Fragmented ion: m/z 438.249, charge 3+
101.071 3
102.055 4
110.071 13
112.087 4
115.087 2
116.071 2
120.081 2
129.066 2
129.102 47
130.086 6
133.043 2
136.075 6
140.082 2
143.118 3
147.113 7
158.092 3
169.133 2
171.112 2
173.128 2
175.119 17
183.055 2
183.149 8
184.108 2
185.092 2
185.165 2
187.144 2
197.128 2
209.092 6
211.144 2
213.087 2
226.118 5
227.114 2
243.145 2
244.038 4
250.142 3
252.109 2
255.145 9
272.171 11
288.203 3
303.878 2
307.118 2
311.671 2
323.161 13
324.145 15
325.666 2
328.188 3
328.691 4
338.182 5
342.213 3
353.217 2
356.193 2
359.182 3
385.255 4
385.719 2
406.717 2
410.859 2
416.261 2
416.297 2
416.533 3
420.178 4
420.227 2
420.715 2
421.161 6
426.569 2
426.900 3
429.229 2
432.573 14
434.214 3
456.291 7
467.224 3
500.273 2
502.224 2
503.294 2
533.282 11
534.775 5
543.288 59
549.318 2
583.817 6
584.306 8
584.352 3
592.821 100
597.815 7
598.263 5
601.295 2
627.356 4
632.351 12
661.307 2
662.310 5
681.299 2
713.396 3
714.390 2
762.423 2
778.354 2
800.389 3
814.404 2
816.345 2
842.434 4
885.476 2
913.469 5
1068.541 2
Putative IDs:
* KVSREEQALPR (prob. 99%)
Mods: none; Elemental formula: C55H97N19O18; Monoisotopic mass: 1311.7259 Da; Cleavages seen: 9 of 10; Protein: Xin actin-binding repeat-containing protein 1 (XIRP1, Q702N8); Location: 1119-1129
Ion assignments: y10++ 592.821, y9++ 543.288, y1 175.119, parent-NH3+++ 432.573, y2 272.171, y2-NH3 255.145, y10-NH3++ 584.306, y4 456.291, y10-H2O++ 583.817, y9-NH3++ 534.775, y3 385.255, y7 842.434, immonium E 102.055, immonium R-NH3 112.087, y1-NH3 158.092, y5 584.352, immonium Q 101.071, y6 713.396, b7-NH3++ 420.715, b2-NH3 211.144, b7++ 429.229, int SREE 502.224, y9-NH3 1068.541, b6-H2O++ 356.193

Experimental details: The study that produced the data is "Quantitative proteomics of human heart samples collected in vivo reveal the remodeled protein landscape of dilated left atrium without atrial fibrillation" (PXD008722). Species of origin: Homo sapiens. Sample conditions: material: right atrium biopsy; clinical group: mitral valve regurgitation; fraction: 2. For digestion, trypsin was used. Instrument used: Q Exactive. Fragmentation used: HCD.